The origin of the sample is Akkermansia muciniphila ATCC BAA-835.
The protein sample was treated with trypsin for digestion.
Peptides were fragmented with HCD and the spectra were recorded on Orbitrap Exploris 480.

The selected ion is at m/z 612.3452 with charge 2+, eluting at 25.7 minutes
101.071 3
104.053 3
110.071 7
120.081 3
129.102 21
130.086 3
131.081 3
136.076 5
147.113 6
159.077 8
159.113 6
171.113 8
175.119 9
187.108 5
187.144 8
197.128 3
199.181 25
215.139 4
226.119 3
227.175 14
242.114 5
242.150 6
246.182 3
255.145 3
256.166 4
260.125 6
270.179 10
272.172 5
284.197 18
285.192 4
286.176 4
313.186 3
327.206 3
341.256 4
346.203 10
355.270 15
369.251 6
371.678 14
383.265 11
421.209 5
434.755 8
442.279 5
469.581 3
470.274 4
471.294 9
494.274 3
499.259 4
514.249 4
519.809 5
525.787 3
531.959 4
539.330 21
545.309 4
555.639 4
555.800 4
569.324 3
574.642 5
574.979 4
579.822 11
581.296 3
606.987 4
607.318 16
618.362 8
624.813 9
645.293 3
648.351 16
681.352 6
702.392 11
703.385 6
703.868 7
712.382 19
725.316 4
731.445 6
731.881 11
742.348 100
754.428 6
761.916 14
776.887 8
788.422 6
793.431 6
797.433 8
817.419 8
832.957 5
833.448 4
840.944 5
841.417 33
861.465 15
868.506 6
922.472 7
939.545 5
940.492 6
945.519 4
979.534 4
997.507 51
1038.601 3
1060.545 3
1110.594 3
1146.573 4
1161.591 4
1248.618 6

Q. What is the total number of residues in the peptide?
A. Residue count: 11.

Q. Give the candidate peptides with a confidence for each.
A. LLGVVPMHAMR
Probability correct: 90%

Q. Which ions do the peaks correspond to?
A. 104.053 Imm-M, 110.071 Imm-H, 175.119 y1, 199.181 a2, 227.175 b2, 256.166 GVV internal, 270.179 LGV internal, 284.197 b3, 355.270 a4, 369.251 LGVV internal, 371.678 y6++, 383.265 b4, 421.209 y7++, 499.259 y9++, 555.800 y10++, 645.293 y5, 725.316 y6-NH3, 742.348 y6, 841.417 y7, 940.492 y8, 997.507 y9, 1110.594 y10
Apparently also in the isolation window: SVVAHIFPQVK (2+, m/z 612.86): 147.113 y1, 187.108 b2, 246.182 y2, 286.176 b3, 471.294 y4, 494.274 b5, 618.362 y5, 731.445 y6, 754.428 b7, 868.506 y7, 939.545 y8, 979.534 b9